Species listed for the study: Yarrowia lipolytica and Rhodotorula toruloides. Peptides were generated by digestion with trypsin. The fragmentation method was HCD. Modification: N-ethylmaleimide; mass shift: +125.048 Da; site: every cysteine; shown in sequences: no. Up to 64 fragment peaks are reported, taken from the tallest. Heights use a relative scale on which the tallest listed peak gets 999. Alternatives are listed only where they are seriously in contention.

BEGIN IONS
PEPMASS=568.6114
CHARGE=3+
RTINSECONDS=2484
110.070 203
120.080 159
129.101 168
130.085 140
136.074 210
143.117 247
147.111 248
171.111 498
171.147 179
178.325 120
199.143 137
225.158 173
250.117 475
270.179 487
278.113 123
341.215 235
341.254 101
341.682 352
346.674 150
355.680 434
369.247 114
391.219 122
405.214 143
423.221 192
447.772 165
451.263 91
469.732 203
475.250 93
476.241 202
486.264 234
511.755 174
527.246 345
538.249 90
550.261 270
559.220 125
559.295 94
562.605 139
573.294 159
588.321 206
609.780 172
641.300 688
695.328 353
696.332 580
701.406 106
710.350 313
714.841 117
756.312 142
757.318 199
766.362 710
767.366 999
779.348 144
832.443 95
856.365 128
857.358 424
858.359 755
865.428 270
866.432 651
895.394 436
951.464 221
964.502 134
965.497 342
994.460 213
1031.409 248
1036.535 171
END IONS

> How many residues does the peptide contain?
It contains 14 residues.

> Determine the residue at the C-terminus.
K (lysine).

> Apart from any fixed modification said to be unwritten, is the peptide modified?
Yes, list deamidation on N4.

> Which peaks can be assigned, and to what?
y(1) (147.11) | y(3) (423.22) | y(4) (538.25) | y(6) (766.36) | y(7) (895.39) | y(8) (994.46) | y(10)(2+) (609.78) | b(4) (486.26) | b(5) (573.29) | b(6) (710.35) | b(6)(2+) (355.68) | b(7)(2+) (405.21) | b(8)(2+) (469.73) | b(9)(2+) (527.25) | b(11)(2+) (641.30) | b(12)(2+) (714.84) | b(13)(2+) (779.35) | y(1)-H2O (129.10) | y(1)-NH3 (130.09) | b(6)-H2O(2+) (346.67) | p-H2O(3+) (562.61) | H immonium (110.07) | F immonium (120.08)

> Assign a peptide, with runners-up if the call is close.
- LRTN(deam)SHVEDIDFEK | 0.95

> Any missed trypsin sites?
Cleavage was missed after R2, for a total of 1.

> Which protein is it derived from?
FAD-binding domain-containing protein (AAT19DRAFT_10338, A0A2T0A0D9, Rhodotorula toruloides), residues 142 to 155; the same sequence is also encoded elsewhere (other genes: 3).

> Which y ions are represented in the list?
y1, y3, y4, y6, y7, y8 and y10.

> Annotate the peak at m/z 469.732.
The ion b(8)(2+) accounts for m/z 469.732: the first 8 residues (LRTNSHVE), charge 2+.